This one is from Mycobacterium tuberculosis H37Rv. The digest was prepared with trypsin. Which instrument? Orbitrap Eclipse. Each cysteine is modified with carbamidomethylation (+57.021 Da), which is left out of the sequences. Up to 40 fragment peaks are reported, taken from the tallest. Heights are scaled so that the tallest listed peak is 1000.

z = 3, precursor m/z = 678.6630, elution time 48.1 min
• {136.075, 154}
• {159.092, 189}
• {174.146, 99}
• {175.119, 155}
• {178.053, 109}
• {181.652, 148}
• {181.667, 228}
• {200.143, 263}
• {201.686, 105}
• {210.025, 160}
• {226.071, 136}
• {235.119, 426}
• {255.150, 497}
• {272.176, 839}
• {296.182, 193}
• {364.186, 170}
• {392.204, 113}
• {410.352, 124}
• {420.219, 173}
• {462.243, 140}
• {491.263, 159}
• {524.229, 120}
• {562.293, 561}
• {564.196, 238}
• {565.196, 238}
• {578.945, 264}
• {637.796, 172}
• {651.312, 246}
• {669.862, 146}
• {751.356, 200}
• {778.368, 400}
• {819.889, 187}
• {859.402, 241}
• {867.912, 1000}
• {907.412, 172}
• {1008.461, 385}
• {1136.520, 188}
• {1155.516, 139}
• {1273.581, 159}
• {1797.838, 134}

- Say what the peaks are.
  175.119 is y1 +R, 420.219 is y4 +GST, 491.263 is y5 +A, 562.293 is y6 +A, 778.368 is y8 +TD, 907.412 is y9 +E, 1008.461 is y10 +T, 1136.520 is y11 +Q, 1273.581 is y12 +H, 867.912 is y16++, 578.945 is y16+++, 859.402 is y16-NH3++, 272.176 is a2, 235.119 is internal PH, 462.243 is internal PHVQ, 159.092 is imm W

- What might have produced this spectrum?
  WLPHVQHQTETDAAGSTR (prob. 99%)